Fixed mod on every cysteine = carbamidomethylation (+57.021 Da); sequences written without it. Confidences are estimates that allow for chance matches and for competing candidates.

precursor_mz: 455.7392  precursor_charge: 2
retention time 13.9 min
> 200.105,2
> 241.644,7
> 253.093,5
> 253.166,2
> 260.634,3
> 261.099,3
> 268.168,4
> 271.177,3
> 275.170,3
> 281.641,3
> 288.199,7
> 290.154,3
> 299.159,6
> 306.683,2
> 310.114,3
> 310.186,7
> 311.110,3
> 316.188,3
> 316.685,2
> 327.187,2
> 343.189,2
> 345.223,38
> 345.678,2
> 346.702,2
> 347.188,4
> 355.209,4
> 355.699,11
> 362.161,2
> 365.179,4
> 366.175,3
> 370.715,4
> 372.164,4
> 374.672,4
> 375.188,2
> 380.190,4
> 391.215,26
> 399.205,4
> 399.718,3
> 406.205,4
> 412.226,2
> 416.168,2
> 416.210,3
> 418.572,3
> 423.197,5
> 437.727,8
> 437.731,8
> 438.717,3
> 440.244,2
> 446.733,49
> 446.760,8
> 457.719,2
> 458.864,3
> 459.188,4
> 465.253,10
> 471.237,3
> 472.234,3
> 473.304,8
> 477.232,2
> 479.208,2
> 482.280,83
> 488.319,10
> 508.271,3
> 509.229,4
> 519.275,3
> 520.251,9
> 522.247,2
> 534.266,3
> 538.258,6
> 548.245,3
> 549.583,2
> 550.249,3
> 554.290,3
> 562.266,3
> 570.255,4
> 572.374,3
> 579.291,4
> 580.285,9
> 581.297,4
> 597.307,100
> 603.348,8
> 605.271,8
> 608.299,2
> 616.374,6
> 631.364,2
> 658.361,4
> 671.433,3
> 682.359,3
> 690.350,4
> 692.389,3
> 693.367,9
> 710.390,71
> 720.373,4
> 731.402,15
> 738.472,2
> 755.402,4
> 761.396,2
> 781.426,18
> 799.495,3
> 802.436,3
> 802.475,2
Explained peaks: 597.307 y5 | 482.280 y4 | 710.390 y6 | 446.733 parent-H2O 2+ | 345.223 y3 | 391.215 y7 2+ | 781.426 y7 | 355.699 y6 2+ | 465.253 y4-NH3 | 580.285 y5-NH3 | 693.367 y6-NH3 | 241.644 y4 2+ | 288.199 y2 | 299.159 y5 2+ | 253.093 int. DH | 423.197 int. LDHG | 579.291 y5-H2O | 347.188 y6-NH3 2+ | 290.154 y5-H2O 2+ | 271.177 y2-NH3 | 366.175 int. LDH | 310.114 int. DHG | 548.245 b5-H2O
Hits:
1. EALDHGLR [0.85]
2. EAIDHGLR [0.15]
Leucine and isoleucine cannot be told apart here.
Chemical formula: C38H63N13O13; Theoretical neutral mass: 909.4668 Da; Share of listed intensity explained: 62%; Bonds covered: 6 of 7; Neutral mass: 909.464 Da

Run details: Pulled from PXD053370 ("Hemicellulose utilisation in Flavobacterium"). Sample species: Flavobacterium sp. F52. Recorded for this sample: material: whole cells; medium: minimal A medium with glucose. Digestion protease: trypsin. For these measurements the instrument was Orbitrap Fusion.